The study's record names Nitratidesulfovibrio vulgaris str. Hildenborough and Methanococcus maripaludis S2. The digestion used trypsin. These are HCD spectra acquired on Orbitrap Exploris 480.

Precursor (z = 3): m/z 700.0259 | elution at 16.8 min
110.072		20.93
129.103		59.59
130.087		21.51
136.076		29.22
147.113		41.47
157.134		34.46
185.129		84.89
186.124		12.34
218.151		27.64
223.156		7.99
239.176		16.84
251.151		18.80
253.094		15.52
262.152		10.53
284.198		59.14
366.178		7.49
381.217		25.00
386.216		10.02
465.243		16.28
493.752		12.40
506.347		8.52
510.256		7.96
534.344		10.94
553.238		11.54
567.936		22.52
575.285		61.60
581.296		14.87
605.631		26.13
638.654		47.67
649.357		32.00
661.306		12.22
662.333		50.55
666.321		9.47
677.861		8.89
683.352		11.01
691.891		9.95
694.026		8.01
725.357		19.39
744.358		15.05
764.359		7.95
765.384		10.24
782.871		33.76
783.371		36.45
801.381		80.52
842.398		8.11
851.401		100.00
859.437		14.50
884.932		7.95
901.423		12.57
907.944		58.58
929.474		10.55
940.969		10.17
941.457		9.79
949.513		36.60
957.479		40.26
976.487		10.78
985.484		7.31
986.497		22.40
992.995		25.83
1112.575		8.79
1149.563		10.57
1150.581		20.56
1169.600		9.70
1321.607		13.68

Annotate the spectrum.
| m/z | ion |
|---|---|
| 110.072 | imm H |
| 129.103 | y1-H2O |
| 130.087 | y1-NH3 |
| 136.076 | imm Y |
| 147.113 | y1 |
| 157.134 | a2 |
| 185.129 | b2 |
| 186.124 | int KG |
| 218.151 | y2 |
| 223.156 | int LH-CO |
| 251.151 | int LH |
| 253.094 | int HD |
| 284.198 | b3 |
| 366.178 | int LHD |
| 381.217 | y3 |
| 465.243 | y8^2 |
| 493.752 | y9^2 |
| 506.347 | a5 |
| 510.256 | y4 |
| 534.344 | b5 |
| 575.285 | y10^2 |
| 581.296 | y5 |
| 605.631 | y16^3 |
| 638.654 | y17^3 |
| 661.306 | y12^2 |
| 662.333 | y18^3 |
| 677.861 | b13^2 |
| 694.026 | parent-H2O^3 |
| 725.357 | y13^2 |
| 744.358 | y6 |
| 782.871 | y14^2 |
| 783.371 | y7-H2O |
| 801.381 | y7 |
| 842.398 | y15-H2O^2 |
| 851.401 | y15^2 |
| 859.437 | b16^2 |
| 907.944 | y16^2 |
| 929.474 | y8 |
| 940.969 | b17^2 |
| 949.513 | b9 |
| 957.479 | y17^2 |
| 976.487 | b18^2 |
| 986.497 | y9 |
| 992.995 | y18^2 |
| 1112.575 | b10 |
| 1149.563 | y10 |
| 1169.600 | b11 |
| 1321.607 | y12 |

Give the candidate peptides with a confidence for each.
IAVLHDKGDYGKGYAEYAK - confident, 99%